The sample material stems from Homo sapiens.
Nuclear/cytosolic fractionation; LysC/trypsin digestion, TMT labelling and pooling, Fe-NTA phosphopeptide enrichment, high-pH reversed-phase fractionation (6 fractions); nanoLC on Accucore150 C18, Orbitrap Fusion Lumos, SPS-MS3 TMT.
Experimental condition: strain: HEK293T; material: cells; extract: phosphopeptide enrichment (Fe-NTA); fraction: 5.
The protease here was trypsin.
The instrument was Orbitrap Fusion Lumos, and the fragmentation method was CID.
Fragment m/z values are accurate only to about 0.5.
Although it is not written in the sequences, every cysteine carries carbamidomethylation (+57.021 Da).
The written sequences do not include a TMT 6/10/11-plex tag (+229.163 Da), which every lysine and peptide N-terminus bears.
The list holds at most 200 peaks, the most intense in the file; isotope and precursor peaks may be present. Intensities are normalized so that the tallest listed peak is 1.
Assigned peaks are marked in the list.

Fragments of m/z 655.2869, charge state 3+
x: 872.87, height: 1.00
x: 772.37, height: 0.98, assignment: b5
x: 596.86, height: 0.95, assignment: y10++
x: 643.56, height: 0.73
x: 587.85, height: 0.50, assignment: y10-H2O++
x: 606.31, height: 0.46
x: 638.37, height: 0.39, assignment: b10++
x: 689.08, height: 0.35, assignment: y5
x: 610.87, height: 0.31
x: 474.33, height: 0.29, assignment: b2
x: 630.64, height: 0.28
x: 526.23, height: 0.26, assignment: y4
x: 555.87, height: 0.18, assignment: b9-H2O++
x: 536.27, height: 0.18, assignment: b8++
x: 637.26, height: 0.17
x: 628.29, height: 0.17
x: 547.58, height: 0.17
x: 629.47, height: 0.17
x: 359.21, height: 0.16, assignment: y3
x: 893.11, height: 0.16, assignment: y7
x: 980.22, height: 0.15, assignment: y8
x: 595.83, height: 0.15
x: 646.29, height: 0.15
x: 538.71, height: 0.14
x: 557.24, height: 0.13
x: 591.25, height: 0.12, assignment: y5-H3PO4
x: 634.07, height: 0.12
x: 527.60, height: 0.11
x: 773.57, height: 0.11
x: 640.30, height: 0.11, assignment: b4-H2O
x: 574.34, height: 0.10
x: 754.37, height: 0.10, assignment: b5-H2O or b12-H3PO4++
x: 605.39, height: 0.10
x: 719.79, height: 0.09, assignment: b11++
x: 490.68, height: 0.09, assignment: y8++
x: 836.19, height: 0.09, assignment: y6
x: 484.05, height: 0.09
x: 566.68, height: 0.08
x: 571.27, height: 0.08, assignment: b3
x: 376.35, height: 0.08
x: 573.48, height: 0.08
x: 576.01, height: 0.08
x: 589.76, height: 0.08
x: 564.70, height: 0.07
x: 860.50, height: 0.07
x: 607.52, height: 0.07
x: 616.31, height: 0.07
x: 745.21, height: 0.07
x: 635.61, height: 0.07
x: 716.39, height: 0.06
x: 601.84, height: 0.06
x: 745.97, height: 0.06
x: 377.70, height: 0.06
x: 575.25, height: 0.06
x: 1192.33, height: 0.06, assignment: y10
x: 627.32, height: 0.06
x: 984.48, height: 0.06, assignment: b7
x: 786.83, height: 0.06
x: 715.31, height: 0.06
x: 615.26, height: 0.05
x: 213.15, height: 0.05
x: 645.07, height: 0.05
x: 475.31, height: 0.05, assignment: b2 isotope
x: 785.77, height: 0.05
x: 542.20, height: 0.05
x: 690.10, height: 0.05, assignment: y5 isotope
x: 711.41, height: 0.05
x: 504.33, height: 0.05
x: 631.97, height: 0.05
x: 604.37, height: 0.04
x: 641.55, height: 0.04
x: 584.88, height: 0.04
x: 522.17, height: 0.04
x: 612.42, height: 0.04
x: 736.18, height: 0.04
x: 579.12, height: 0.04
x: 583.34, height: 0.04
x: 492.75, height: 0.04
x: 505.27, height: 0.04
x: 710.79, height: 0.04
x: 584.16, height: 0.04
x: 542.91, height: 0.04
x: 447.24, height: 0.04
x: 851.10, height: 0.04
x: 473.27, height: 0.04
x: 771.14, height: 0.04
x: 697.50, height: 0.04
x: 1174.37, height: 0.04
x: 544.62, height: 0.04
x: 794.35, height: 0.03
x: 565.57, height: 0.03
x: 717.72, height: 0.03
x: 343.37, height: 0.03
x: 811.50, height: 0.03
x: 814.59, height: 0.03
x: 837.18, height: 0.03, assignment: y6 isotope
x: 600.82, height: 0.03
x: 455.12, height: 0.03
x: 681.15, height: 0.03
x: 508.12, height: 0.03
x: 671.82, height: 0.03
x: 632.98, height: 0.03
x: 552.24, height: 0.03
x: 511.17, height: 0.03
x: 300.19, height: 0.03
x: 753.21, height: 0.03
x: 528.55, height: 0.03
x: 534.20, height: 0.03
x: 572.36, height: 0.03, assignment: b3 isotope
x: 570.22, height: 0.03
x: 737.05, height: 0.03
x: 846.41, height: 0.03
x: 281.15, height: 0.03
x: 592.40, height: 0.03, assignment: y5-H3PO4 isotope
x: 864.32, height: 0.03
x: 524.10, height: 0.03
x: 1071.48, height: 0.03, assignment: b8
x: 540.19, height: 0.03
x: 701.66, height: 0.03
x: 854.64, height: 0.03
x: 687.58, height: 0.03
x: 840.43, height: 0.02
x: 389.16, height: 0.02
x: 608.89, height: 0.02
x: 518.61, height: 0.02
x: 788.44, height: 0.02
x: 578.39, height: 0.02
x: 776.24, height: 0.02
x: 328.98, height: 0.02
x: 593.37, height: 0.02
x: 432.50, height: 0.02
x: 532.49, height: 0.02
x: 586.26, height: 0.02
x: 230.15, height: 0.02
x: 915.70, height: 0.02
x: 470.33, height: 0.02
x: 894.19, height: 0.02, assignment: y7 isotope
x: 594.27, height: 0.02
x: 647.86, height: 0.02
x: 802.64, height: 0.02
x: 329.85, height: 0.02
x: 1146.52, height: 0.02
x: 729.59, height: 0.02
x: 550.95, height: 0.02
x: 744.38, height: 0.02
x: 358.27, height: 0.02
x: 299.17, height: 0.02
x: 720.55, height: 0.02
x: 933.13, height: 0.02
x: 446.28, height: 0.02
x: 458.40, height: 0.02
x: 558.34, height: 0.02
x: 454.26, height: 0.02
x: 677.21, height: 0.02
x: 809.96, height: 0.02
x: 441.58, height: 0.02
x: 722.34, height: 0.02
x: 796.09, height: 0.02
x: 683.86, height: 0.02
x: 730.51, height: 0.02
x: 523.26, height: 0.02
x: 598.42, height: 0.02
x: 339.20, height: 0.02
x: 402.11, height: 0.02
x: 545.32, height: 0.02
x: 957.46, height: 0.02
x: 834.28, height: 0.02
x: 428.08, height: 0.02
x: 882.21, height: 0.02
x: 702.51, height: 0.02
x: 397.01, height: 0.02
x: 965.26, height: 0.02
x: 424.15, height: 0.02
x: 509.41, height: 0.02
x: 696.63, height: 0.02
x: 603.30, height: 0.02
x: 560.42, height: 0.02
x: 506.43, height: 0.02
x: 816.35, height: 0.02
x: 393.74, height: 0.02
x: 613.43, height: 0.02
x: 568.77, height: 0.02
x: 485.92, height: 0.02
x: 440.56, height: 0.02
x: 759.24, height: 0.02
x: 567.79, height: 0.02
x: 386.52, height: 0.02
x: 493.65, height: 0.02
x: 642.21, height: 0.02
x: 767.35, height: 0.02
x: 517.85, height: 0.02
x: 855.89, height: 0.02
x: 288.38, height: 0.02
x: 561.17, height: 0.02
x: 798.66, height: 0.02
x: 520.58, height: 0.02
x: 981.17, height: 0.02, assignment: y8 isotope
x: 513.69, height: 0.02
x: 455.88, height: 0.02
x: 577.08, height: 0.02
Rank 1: LMPSNPDSGM[Oxidation]YS[Phospho]PSR
Assignment confidence: 0.95
Competing matches: none found
PTMs: oxidation on M10 and phosphorylation on S12
Molecular formula: C76[13C]4H128N20[15N]O30PS2
Calculated monoisotopic mass: 1962.8420 Da
Matched intensity: 37%
Bonds covered: 9 of 14
Protein match: AT-rich interactive domain-containing protein 1A (ARID1A, O14497)
Protein positions: 1309-1323
Taxon: Homo sapiens
Stretches of unproven order: L1-M2, S4-N5, P6-D7, P13-R15